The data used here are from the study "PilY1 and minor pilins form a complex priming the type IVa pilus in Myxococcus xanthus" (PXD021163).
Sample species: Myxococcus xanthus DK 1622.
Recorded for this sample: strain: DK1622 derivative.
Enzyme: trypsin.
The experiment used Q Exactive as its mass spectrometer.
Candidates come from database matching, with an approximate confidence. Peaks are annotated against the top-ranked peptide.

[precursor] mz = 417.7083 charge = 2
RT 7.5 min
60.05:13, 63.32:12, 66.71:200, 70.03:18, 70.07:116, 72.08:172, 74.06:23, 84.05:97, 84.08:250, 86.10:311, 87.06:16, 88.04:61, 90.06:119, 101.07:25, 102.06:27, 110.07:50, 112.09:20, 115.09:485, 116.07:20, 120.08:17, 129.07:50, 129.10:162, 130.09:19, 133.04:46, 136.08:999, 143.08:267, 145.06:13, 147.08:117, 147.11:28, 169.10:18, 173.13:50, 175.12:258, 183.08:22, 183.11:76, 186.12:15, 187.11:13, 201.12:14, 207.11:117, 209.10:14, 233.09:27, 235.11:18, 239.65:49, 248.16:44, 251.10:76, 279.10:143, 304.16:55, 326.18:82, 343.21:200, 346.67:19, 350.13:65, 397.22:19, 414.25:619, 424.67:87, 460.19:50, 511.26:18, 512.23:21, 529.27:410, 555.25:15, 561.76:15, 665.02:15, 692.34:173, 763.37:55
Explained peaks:
70.07 → immonium P
88.04 → immonium D
112.09 → immonium R-NH3
115.09 → a2+
136.08 → immonium Y
143.08 → b2+
169.10 → AP internal
175.12 → y1+
207.11 → AY-CO internal
235.11 → AY internal
251.10 → YD-CO internal
279.10 → YD internal
326.18 → y3-NH3+
343.21 → y3+
346.67 → y6++
350.13 → AYD internal
397.22 → y4-NH3+
414.25 → y4+
511.26 → y5-H2O+
529.27 → y5+
692.34 → y6+
763.37 → y7+
ID: AAYDAPAR, probability 0.99
Monoisotopic mass: 833.4032 Da; Error: -1.3 ppm; Share of listed intensity explained: 64%; Bond coverage: 6 of 7; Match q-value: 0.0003; Protein match: NHL repeat protein (MXAN_6584, Q1CY18); Residues: 138-145; Taxon: Myxococcus xanthus; Observed mass: 833.402 Da; Order not fixed by the main ion series: P6-A7